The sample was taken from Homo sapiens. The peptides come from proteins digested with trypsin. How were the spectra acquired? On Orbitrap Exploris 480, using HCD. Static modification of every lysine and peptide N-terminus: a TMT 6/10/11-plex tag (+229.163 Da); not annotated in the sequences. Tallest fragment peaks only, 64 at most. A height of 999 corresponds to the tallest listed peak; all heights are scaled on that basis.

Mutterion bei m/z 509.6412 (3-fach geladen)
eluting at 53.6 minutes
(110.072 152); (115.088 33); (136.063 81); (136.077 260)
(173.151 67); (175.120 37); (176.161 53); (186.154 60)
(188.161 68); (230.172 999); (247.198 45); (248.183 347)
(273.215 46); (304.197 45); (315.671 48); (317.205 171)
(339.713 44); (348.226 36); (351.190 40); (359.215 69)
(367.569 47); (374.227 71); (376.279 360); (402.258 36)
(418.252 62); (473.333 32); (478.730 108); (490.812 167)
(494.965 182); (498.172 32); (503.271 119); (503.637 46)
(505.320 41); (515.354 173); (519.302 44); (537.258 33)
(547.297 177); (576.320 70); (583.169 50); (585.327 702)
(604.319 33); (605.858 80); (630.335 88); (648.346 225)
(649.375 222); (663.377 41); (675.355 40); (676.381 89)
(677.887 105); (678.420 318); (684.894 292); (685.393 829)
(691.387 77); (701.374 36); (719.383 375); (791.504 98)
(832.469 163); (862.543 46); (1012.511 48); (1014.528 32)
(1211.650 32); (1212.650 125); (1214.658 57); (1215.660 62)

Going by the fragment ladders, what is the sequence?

Precursor neutral mass is 1525.902 Da (m/z 509.6412, charge state 3+).

b ions: N-terminus first, starting mass one proton (1.007):
b1 317.205: +316.198 = S with the terminal +229.16
b2 418.252: +101.047 = T
b3 547.297: +129.045 = E
b4 648.346: +101.049 = T
b5 719.383: +71.037 = A
b6 832.469: +113.086 = L/I
Delta (MH+ - H2O - last b): 676.43 = a gap (residues unknown)

Sequence with mass gaps: STETAL(676.43 Da). I and L are not distinguished.

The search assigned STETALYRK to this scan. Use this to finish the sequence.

676.43 = YRK[+229.1629] (calculated 676.422)
The whole peptide comes to 1525.887 Da, against 1525.902 measured.

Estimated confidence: 0.99
Ions assigned: y1 376.279; y3(2+) 348.226; y6(2+) 490.812; y8(2+) 605.858; b1 317.205; b2 418.252; b3 547.297; b4 648.346; b5 719.383; b6 832.469; b8(2+) 576.320; y2-NH3 515.354; y3-NH3 678.420; y3-NH3(2+) 339.713; y4-NH3 791.504; y5-NH3 862.543; b4-H2O 630.335; b5-H2O 701.374; a3 519.302; a5 691.387; precursor-H2O(3+) 503.637; Y immonium 136.077; cleaved tag 230.172